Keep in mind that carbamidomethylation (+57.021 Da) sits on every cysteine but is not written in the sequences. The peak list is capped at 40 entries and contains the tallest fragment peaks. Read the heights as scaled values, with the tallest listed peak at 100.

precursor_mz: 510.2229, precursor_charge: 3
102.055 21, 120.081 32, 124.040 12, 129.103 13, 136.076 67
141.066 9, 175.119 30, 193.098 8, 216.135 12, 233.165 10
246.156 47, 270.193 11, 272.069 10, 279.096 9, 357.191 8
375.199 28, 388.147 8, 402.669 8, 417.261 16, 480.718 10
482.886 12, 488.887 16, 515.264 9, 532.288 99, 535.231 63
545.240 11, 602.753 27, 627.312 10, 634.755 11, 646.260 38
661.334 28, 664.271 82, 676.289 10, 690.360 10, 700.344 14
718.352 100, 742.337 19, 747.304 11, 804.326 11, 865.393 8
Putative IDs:
1) RLFDEGM[Oxidation]ECEAR | 99%
Modifications: oxidation on M7; Molecular formula: C61H97N19O23S2; Error: +1.5 ppm; Cleavages seen: 10 of 11; Peptide ends: one end was not made by the enzyme; Residues whose order the peaks leave open: R1-L2
Fragment matches:
102.055 21 "E immonium", 120.081 32 "F immonium", 124.040 12 "n/a", 129.103 13 "n/a", 136.076 67 "n/a"
141.066 9 "n/a", 175.119 30 "y1", 193.098 8 "n/a", 216.135 12 "n/a", 233.165 10 "n/a"
246.156 47 "y2", 270.193 11 "b2", 272.069 10 "n/a", 279.096 9 "n/a", 357.191 8 "y3-H2O"
375.199 28 "y3", 388.147 8 "n/a", 402.669 8 "n/a", 417.261 16 "b3", 480.718 10 "n/a"
482.886 12 "n/a", 488.887 16 "p-CH4SO^3+", 515.264 9 "b4-NH3", 532.288 99 "b4", 535.231 63 "y4"
545.240 11 "n/a", 602.753 27 "n/a", 627.312 10 "n/a", 634.755 11 "n/a", 646.260 38 "y5-H2O"
661.334 28 "b5", 664.271 82 "y5", 676.289 10 "n/a", 690.360 10 "a6", 700.344 14 "b6-H2O"
718.352 100 "b6", 742.337 19 "n/a", 747.304 11 "n/a", 804.326 11 "y7-CH4SO", 865.393 8 "b7"

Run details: Origin (species): Clostridioides difficile 630. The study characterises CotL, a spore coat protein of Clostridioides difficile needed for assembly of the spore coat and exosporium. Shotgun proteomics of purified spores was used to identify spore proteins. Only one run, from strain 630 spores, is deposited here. Sample conditions: strain: 630; material: spores; extract: total spore proteins, urea 8 M. The digesting enzyme was trypsin. MS instrument: Q Exactive HF | fragmentation: HCD.